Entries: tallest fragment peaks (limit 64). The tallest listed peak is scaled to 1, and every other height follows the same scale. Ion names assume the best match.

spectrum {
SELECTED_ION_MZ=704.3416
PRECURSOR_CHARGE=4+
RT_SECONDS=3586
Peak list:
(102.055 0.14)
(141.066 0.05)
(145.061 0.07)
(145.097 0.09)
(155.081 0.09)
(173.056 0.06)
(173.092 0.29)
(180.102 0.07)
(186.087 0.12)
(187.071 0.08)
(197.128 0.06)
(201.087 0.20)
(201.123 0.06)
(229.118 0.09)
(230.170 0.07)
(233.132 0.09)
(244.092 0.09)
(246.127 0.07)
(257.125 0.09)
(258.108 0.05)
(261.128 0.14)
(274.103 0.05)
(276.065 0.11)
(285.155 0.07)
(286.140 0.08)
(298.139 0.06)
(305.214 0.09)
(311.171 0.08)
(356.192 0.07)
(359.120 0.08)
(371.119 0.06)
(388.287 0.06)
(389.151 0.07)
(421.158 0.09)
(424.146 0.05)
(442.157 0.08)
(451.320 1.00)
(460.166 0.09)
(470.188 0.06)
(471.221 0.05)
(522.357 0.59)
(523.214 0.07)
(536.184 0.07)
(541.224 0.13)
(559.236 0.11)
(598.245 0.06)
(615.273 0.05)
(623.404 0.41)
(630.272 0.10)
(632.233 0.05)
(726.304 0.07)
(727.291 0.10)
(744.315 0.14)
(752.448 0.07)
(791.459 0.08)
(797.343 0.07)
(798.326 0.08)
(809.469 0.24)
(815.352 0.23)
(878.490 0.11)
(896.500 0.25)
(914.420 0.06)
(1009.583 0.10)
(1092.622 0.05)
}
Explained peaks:
- Imm-E, 102.055
- int. GS, 145.061
- int. DG, 173.056
- a2, 173.092
- int. AN, 186.087
- int. EG, 187.071
- b2, 201.087
- int. LS, 201.123
- int. LD, 229.118
- int. IM[Oxidation]-CO, 233.132
- int. DGA, 244.092
- int. ANA, 257.125
- b3, 258.108
- int. IM[Oxidation], 261.128
- int. EGS, 274.103
- int. DC[Carbamidomethyl], 276.065
- int. VAN, 285.155
- int. DVA, 286.140
- intact tag, 305.214
- int. VANA, 356.192
- int. DGAD, 359.120
- int. DC[Carbamidomethyl]I, 389.151
- int. C[Carbamidomethyl]IM[Oxidation], 421.158
- b5-H2O, 442.157
- y1, 451.320
- b5, 460.166
- y2, 522.357
- int. DC[Carbamidomethyl]IM[Oxidation], 536.184
- b6-H2O, 541.224
- b6, 559.236
- y3, 623.404
- b7, 630.272
- b8-H2O, 726.304
- b8-NH3, 727.291
- b8, 744.315
- y4, 752.448
- y5-H2O, 791.459
- b9-H2O, 797.343
- b9-NH3, 798.326
- y5, 809.469
- b9, 815.352
- y6-H2O, 878.490
- y6, 896.500
- b10, 914.420
- y7, 1009.583
- y8-CH4SO, 1092.622
Candidate sequences:
#1 AEGSDVANAVLDGADC[Carbamidomethyl]IM[Oxidation]LSGETAK[TMTpro] 0.99
Modified residues: carbamidomethylation on C16, oxidation on M18 and a TMTpro tag on K25; Elemental formula: C109[13C]7H193N29[15N]2O45S2; Calculated mass: 2813.3384 Da; Precursor error: -0.4 ppm; Share of listed intensity explained: 85%; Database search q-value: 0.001; Protein: Pyruvate kinase PKM (PKM, P14618); Residues: 343-367; Organism: Homo sapiens; Neutral mass: 2813.337 Da

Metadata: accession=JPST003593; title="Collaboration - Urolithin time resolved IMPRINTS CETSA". The sample material stems from Homo sapiens. Recorded for this sample: strain: HEK293; material: cells; fraction: 2. The digest was prepared with trypsin. Spectra from Q Exactive, fragmentation method HCD.